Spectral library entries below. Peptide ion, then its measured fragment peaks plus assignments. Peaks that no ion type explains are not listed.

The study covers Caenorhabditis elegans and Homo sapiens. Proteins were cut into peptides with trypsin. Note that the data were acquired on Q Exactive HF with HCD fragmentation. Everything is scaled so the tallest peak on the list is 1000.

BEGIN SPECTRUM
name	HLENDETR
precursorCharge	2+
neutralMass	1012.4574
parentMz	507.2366
#Peak m/z	relative abundance	ion
86.097	31	L/I immonium
102.056	19	E immonium
110.072	1000	H immonium
112.087	22	R-NH3 immonium
158.092	37	y1-NH3
175.119	110	y1
223.155	455	a2
243.134	13	internal LE
251.150	317	b2
259.140	26	y2-NH3
276.167	213	y2
362.183	70	b3-H2O
405.210	109	y3
498.231	18	prec-H2O 2+
498.728	19	prec-NH3 2+
520.236	25	y4
609.265	29	b5
617.255	16	y5-NH3
634.280	88	y5
738.304	20	b6
745.306	35	y6-H2O
746.297	22	y6-NH3
763.323	321	y6
876.407	284	y7
END SPECTRUM
Assignment confidence: 99%

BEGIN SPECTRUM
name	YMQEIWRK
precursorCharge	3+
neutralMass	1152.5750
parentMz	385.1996
#Peak m/z	relative abundance	ion
84.045	74	E-H2O immonium
84.081	184	K-NH3 immonium
86.097	892	L/I immonium
101.072	62	Q immonium
102.055	55	E immonium
104.053	272	M immonium
129.103	193	y1-H2O
130.087	150	y1-NH3
136.076	1000	Y immonium
147.113	254	y1
159.092	57	W immonium
258.110	35	internal QE
260.107	94	internal MQ
267.116	109	a2
303.214	60	y2
389.148	33	internal MQE
421.238	117	y6-H2O 2+
421.732	198	y6-NH3 2+
489.294	150	y3
495.764	37	y7 2+
602.380	92	y4
731.420	153	y5
859.486	43	y6
END SPECTRUM
Assignment confidence: 99%